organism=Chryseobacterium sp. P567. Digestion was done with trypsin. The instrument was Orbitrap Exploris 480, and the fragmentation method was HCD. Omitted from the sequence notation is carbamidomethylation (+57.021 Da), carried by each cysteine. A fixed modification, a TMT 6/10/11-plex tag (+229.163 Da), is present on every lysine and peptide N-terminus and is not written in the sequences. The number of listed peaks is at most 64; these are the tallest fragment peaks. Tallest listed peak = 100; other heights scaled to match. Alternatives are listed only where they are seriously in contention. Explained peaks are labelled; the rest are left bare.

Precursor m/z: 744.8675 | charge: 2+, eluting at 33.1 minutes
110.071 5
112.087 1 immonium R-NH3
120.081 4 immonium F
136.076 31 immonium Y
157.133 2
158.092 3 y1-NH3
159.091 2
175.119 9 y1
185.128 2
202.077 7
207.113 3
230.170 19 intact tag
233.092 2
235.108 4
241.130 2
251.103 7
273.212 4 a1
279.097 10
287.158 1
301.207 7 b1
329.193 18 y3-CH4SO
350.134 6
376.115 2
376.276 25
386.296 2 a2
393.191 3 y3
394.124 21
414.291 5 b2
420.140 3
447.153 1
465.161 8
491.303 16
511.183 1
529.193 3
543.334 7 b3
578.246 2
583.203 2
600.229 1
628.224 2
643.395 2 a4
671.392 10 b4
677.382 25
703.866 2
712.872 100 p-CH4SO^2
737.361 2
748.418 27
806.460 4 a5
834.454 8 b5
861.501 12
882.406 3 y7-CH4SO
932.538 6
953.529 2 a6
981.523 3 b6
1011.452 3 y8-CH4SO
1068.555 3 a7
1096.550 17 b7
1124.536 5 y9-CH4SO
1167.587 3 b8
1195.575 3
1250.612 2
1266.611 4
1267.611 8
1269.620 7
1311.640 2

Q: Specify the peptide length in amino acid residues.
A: 10 residues in total.

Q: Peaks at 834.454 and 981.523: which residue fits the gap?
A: A difference of 147.069 is observed; it matches phenylalanine (F), residue mass 147.068.

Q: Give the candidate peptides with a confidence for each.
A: ALEQYFDAM[Oxidation]R
Reliability: 0.99
Could also be: nothing close

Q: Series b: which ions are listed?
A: b1, b2, b3, b4, b5, b6, b7 and b8.

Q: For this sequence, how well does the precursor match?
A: The mass error is -5.2 ppm, as the calculated m/z is 744.8714.

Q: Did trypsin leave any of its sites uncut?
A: Zero missed sites.

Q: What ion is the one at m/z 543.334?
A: m/z 543.334 is due to b3, that is, the first 3 residues (ALE), charge 1+.